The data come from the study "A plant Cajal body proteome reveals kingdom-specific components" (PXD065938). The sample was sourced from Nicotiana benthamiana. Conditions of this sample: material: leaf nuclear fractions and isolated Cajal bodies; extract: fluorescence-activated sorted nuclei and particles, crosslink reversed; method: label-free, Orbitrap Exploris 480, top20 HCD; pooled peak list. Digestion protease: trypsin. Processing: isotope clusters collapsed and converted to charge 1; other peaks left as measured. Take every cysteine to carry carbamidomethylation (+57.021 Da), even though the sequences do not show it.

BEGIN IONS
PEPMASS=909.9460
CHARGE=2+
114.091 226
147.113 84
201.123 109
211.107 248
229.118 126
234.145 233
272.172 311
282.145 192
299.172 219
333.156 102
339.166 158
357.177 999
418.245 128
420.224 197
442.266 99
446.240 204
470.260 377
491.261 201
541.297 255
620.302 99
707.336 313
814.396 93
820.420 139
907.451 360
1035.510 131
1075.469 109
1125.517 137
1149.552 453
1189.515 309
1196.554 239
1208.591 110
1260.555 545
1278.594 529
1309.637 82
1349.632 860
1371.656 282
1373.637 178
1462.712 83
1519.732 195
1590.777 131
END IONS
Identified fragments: a1 at 114.09; y1 at 147.11; a2 at 201.12; b2-H2O at 211.11; b2 at 229.12; y2 at 234.15; b3-H2O at 282.15; b4-H2O at 339.17; b4 at 357.18; y3 at 420.22; a5 at 442.27; b5 at 470.26; y4 at 491.26; b6 at 541.30; y5 at 620.30; y6 at 707.34; y7 at 820.42; y8 at 907.45; y9 at 1035.51; y10 at 1149.55; y11 at 1278.59; y12 at 1349.63; y13 at 1462.71; y14 at 1519.73; y15 at 1590.78
First choice: (ac)-VSAGLAENQSLSEAWSK - favoured